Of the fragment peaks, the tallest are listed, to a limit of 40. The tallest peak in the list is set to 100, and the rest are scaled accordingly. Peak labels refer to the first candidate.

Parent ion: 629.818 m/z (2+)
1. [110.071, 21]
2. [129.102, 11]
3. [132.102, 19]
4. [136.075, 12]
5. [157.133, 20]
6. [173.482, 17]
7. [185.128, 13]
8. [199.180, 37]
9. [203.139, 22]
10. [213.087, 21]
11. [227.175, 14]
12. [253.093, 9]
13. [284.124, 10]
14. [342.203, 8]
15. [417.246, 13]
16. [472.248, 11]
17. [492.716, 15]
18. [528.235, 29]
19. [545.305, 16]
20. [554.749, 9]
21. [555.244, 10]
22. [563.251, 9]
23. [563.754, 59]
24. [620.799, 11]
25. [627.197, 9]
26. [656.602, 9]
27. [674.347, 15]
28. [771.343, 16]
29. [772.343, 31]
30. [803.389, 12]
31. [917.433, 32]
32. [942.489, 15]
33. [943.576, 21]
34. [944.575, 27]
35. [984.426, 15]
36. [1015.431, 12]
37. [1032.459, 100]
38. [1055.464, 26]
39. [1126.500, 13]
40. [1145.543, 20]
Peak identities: 132.102 y1 +L, 417.246 y3 +RE, 545.305 y4 +Q, 674.347 y5 +E, 803.389 y6 +E, 917.433 y7 +N, 1032.459 y8 +D, 1145.543 y9 +L, 227.175 b2 +IL, 342.203 b3 +D, 1015.431 y8-NH3, 199.180 a2
Hits:
- ILDNEEQREL, probability 0.99
Mods: none
Elemental formula: C52H87N15O21
Cleavages seen: 8 of 9
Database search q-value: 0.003
From protein: E3 ubiquitin-protein ligase TRIM22 (TRIM22, Q8IYM9)
Residues: 193-202
Protein's organism: Homo sapiens
Precursor neutral mass: 1257.621 Da

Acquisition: Sampled organism(s): Homo sapiens. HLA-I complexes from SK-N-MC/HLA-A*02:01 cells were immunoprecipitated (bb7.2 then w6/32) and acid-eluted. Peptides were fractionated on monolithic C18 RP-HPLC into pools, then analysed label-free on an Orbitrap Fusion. Sample conditions: run type: fraction series; strain: SK-N-MC expressing HLA-A*02:01; material: cells; health: Ewing sarcoma; treatment: interferon gamma; dose: 100 IU/mL; time: 24 h; extract: HLA class I peptides (bb7.2 immunoprecipitation); fraction: 4. No protease was used to prepare these peptides. Instrument and fragmentation method: Orbitrap Fusion, HCD.